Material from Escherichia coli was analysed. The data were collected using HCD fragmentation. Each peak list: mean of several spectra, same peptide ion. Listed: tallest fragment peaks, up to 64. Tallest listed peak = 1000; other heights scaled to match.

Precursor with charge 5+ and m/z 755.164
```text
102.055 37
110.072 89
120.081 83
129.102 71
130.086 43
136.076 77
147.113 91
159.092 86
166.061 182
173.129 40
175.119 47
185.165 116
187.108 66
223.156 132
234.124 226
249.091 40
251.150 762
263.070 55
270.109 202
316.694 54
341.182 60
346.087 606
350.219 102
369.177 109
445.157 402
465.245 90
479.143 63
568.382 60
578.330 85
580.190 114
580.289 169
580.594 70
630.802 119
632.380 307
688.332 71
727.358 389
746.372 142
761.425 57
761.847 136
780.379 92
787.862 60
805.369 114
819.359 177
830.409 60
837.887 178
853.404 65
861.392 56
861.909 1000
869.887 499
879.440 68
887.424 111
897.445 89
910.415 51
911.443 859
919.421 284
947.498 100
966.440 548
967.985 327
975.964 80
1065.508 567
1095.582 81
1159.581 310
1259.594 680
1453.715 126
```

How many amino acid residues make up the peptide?
Residues: 32.

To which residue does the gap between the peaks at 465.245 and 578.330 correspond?
The match is leucine or isoleucine (L/I): gap 113.085, residue mass 113.084.

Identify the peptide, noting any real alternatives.
VIHDISEM(+15.99)NRIEPGDVLVTDM(+15.99)TDPDWEPIM(+15.99)KK (99%)

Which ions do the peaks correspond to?
147.113: y(1) | 632.380: y(5) | 316.694: y(5)^2 | 761.425: y(6) | 947.498: y(7) | 1159.581: y(9) | 580.289: y(9)^2 | 688.332: y(11)^2 | 761.847: y(12)^2 | 819.359: y(13)^2 | 869.887: y(14)^2 | 919.421: y(15)^2 | 975.964: y(16)^2 | 350.219: b(3) | 465.245: b(4) | 578.330: b(5) | 1453.715: b(12) | 727.358: b(12)^2 | 861.909: b(15)^2 | 911.443: b(16)^2 | 967.985: b(17)^2 | 129.102: y(1)-H2O | 130.086: y(1)-NH3 | 568.382: y(5)-CH4SO | 1095.582: y(9)-CH4SO | 837.887: y(14)-CH4SO^2 | 887.424: y(15)-CH4SO^2 | 910.415: y(15)-H2O^2 | 853.404: b(15)-NH3^2 | 185.165: a(2) | 223.156: int IH-CO | 249.091: int M(+15.99)T | 251.150: int IH | 263.070: int DM(+15.99) | 270.109: int PGD | 369.177: int PGDV | 479.143: int DM(+15.99)TD | 102.055: Imm-E | 110.072: Imm-H | 159.092: Imm-W